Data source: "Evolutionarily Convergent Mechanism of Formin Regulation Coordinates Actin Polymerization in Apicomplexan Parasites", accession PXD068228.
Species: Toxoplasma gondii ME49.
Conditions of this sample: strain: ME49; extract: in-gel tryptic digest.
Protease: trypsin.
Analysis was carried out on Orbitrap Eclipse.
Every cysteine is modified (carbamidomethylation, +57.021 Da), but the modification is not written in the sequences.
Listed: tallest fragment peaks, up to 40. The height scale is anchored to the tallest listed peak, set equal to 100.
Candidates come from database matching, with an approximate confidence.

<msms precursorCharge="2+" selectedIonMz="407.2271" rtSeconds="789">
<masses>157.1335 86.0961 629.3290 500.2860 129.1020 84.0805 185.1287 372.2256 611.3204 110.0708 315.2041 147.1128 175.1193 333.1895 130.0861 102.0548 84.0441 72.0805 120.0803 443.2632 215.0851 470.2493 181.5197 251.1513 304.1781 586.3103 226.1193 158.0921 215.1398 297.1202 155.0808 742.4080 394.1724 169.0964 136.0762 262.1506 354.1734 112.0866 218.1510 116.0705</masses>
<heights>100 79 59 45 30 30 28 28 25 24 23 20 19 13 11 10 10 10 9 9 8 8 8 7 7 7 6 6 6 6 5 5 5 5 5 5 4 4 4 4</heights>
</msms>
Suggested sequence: ALEGAGPAK (prob. 0.99)
PTMs: none | Molecular formula: C35H60N10O12 | Theoretical neutral mass: 812.4392 Da | Precursor mass error: +0.5 ppm | Share of listed intensity explained: 77% | Backbone bonds with an ion: 8 of 8 | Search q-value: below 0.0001 | Taxon: Toxoplasma gondii
Assigned peaks: 84.0441 Imm-E-H2O, 84.0805 Imm-K-NH3, 86.0961 Imm-L/I, 102.0548 Imm-E, 129.1020 y1-H2O, 130.0861 y1-NH3, 147.1128 y1, 155.0808 GP internal, 157.1335 a2, 169.0964 PA internal, 185.1287 b2, 218.1510 y2, 226.1193 AGP internal, 315.2041 y3, 372.2256 y4, 443.2632 y5, 500.2860 y6, 611.3204 y7-H2O, 629.3290 y7, 742.4080 y8